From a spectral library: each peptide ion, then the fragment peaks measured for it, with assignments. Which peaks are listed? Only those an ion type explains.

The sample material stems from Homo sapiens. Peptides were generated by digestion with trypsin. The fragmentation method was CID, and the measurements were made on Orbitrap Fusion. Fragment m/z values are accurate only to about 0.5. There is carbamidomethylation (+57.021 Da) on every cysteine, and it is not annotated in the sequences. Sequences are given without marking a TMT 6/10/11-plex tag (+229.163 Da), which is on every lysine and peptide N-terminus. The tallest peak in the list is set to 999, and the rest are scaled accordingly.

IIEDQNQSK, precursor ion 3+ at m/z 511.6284
296.27	86 [y3(2+)]
353.34	181 [y4(2+)]
376.31	490 [y1]
377.31	84 [y1+i]
414.83	61 [b5(2+)]
456.32	68 [b2]
463.38	760 [y2]
464.43	184 [y2+i]
472.03	290 [b6(2+)]
505.83	999 [precursor-H2O(3+)]
535.92	892 [b7(2+)]
579.46	553 [b8(2+)]
585.44	109 [b3]
586.44	43 [b3+i]
591.41	136 [y3]
688.44	64 [y4-NH3]
700.43	129 [b4]
828.50	295 [b5]
829.48	101 [b5+i]
942.53	72 [b6]
943.47	47 [b6+i]
Estimated confidence: 99%

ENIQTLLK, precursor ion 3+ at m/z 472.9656
301.86	23 [y3(2+)]
352.41	35 [y4(2+)]
357.85	30 [b4(2+)]
376.33	358 [y1]
377.30	63 [y1+i]
399.37	62 [b5-H2O(2+)]
408.38	121 [b5(2+)]
455.18	45 [b2-H2O]
455.92	999 [b6-H2O(2+)]
464.78	260 [b6(2+)]
467.02	237 [precursor-H2O(3+)]
489.40	672 [y2]
490.37	116 [y2+i]
512.42	35 [b7-H2O(2+)]
521.42	637 [b7(2+)]
586.26	30 [b3]
602.46	51 [y3]
603.45	14 [y3+i]
703.52	52 [y4]
714.43	57 [b4]
715.41	10 [b4+i]
797.42	45 [b5-H2O]
815.45	75 [b5]
816.48	22 [b5+i]
928.60	31 [b6]
Estimated confidence: 99%

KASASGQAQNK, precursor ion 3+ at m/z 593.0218
373.28	161 [b3(2+)]
376.26	149 [y1]
408.96	252 [b4(2+)]
452.25	136 [b5(2+)]
473.36	103 [y2-NH3]
490.35	342 [y2]
491.35	140 [y2+i]
545.02	958 [b7(2+)]
560.44	92 [y9(2+)]
580.68	999 [b8(2+)]
601.39	180 [y3-NH3]
618.42	317 [y3]
619.46	157 [y3+i]
630.62	169 [a2]
644.56	471 [b9(2+)]
689.44	486 [y4]
690.58	181 [y4+i]
701.70	548 [b10(2+)]
816.49	91 [b4]
874.49	104 [y6]
961.55	137 [y7]
962.57	91 [y7+i]
1159.72	112 [b8]
Estimated confidence: 99%

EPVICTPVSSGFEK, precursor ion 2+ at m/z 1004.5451
331.32	209 [a1]
359.23	347 [b1]
376.21	201 [y1]
555.37	207 [b3]
668.47	200 [b4]
709.53	169 [y4]
796.48	161 [y5]
828.54	160 [b5]
883.54	450 [y6]
884.49	223 [y6+i]
929.51	331 [b6]
1079.65	999 [y8]
1080.68	580 [y8+i]
1180.68	223 [y9]
1340.62	240 [y10]
1453.77	164 [y11]
1649.96	201 [y13]
Estimated confidence: 99%